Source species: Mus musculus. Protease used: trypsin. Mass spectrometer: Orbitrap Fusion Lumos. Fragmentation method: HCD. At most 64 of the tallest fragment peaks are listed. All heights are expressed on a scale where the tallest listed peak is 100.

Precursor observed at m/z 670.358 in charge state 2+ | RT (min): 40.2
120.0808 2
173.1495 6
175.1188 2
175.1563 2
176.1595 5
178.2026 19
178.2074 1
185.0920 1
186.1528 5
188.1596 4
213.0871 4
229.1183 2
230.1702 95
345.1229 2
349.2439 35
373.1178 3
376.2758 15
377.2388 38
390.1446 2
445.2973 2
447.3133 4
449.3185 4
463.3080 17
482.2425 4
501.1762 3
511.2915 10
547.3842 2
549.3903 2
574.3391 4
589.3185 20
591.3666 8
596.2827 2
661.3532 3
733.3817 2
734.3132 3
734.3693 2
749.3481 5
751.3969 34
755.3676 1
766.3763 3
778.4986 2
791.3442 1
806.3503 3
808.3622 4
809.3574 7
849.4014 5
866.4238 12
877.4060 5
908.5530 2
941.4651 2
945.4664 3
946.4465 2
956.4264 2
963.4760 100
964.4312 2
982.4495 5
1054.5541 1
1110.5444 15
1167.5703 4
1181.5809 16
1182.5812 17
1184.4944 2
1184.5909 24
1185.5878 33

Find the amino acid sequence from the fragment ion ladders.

Since the precursor at m/z 670.358 has charge 2+, its neutral mass is 1338.701 Da.

y ladder from the C-terminus, baseline water + proton = 19.018:
y1 376.2758: +357.2580 = K(+229.16)
y2 463.3080: +87.0322 = S
y3 591.3666: +128.0586 = Q
y4 751.3969: +160.0303 = C(+57.02)
y5 866.4238: +115.0269 = D
y6 963.4760: +97.0522 = P
Last y -> MH+ (whole peptide): 376.23 = F with the terminal +229.16

Here is the b series, read from the N-terminus and starting from a proton (1.007):
b1 377.2388: +376.2315 = F with the terminal +229.16
b3 589.3185: +212.0797 = perhaps D + P (order unknown)
b4 749.3481: +160.0296 = C(+57.02)
b5 877.4060: +128.0579 = Q
b6 964.4312: +87.0252 = S
Delta mass, final b ion to full peptide (MH+ minus water): 357.27 = K(+229.16)

Match = [TMT6plex]-FPDC[Carbamidomethyl]QSK[TMT6plex], mass (calc.) = 1338.701 Da.

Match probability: 0.99
Interpreted peaks:
- imm F, 120.08
- int(PD-CO), 185.09
- int(PD), 213.09
- whole tag, 230.17
- a1, 349.24
- int(PDC[Carbamidomethyl]), 373.12
- y1, 376.28
- b1, 377.24
- y2-H2O, 445.30
- y2, 463.31
- y6²⁺, 482.24
- int(PDC[Carbamidomethyl]Q), 501.18
- y3-NH3, 574.34
- b3, 589.32
- y3, 591.37
- p-H2O²⁺, 661.35
- y4-H2O, 733.38
- y4-NH3, 734.37
- b4, 749.35
- y4, 751.40
- y5-NH3, 849.40
- y5, 866.42
- b5, 877.41
- y6-H2O, 945.47
- y6, 963.48
- b6, 964.43